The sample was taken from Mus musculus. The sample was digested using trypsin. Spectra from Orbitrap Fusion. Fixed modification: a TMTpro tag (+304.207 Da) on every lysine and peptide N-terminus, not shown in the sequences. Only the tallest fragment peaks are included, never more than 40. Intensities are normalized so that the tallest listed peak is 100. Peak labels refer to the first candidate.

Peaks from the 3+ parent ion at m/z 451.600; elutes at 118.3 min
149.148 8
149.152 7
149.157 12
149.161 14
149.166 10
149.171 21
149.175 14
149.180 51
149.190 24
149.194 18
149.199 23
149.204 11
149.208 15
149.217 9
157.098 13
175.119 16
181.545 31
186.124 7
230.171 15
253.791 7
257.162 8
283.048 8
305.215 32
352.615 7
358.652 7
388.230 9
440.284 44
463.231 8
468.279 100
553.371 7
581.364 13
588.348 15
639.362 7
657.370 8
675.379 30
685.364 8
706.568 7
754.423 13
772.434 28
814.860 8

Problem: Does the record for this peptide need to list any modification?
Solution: Modifications to report: none.

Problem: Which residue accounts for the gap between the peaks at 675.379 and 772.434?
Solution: Between the peaks lies a gap of 97.055, matching proline (P), for which the residue mass is 97.053.

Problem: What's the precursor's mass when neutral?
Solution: 1351.778 Da, the result of (m/z minus 1.00728) times 3.

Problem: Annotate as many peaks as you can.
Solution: {"y1": 175.12, "y2-NH3": 257.16, "intact tag": 305.22, "y3": 388.23, "a1": 440.28, "b1": 468.28, "a2": 553.37, "b2": 581.36, "y5": 588.35, "y6-H2O": 657.37, "y6": 675.38, "y7-H2O": 754.42, "y7": 772.43}

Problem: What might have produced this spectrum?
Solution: {"YIPSSLNVR": "99%"}

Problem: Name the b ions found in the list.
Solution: b1 and b2.

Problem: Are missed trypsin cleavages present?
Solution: Missed cleavages: none.

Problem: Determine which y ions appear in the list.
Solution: y1, y3, y5, y6 and y7.